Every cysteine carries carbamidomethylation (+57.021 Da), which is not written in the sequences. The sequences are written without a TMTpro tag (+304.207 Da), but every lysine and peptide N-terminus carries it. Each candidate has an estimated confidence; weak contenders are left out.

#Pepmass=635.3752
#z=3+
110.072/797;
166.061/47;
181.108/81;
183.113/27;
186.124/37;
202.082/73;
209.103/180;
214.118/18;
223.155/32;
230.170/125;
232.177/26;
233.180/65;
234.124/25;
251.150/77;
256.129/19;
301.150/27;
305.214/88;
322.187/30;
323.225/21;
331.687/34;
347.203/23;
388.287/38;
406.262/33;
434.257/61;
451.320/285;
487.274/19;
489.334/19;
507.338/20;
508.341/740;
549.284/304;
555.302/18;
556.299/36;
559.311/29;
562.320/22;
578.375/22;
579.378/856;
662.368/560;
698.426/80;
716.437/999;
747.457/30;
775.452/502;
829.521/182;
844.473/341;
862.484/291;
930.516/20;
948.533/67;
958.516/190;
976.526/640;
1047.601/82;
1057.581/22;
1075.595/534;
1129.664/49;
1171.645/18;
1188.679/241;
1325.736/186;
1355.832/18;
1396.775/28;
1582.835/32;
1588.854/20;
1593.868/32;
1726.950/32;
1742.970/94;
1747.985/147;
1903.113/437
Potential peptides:
1. EDLLSNVIHAGK (firm)
Calculated mass: 1903.1024 Da
Bond coverage: 11 of 11
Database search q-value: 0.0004
Protein match: 4-aminobutyrate aminotransferase, mitochondrial (ABAT, A0A9F2R4H2)
Protein positions: 406-417
Organism: Python bivittatus
Neutral mass: 1903.104 Da
What each peak is: 716.437 y4 | 579.378 y3 | 110.072 imm. H | 508.341 y2 | 976.526 b6 | 662.368 b3 | 1075.595 b7 | 775.452 b4 | 844.473 b5-18 | 549.284 b2 | 862.484 b5 | 451.320 y1 | 1188.679 b8 | 958.516 b6-18 | 1325.736 b9 | 829.521 y5 | 209.103 int HA | 305.214 whole tag | 1047.601 a7 | 181.108 int HA-28 | 698.426 y4-18 | 251.150 int IH | 202.082 int SN | 948.533 a6 | 434.257 b1 | 1129.664 y8 | 186.124 int NV-28 | 406.262 a1 | 223.155 int IH-28 | 747.457 a4 | 322.187 int IHA | 1396.775 b10 | 301.150 int SNV | 1057.581 b7-18 | 1355.832 y10 | 214.118 int NV | 1171.645 b8-17

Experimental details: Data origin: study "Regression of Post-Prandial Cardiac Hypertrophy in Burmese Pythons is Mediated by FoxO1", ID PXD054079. Species sampled: Python bivittatus. Sample conditions: material: heart ventricle tissue; mixed: pooled feeding timepoints (TMT multiplex). Enzyme used for proteolysis: trypsin. Measured on Q Exactive HF-X. The software merged each recognised isotope cluster into one peak at charge 1.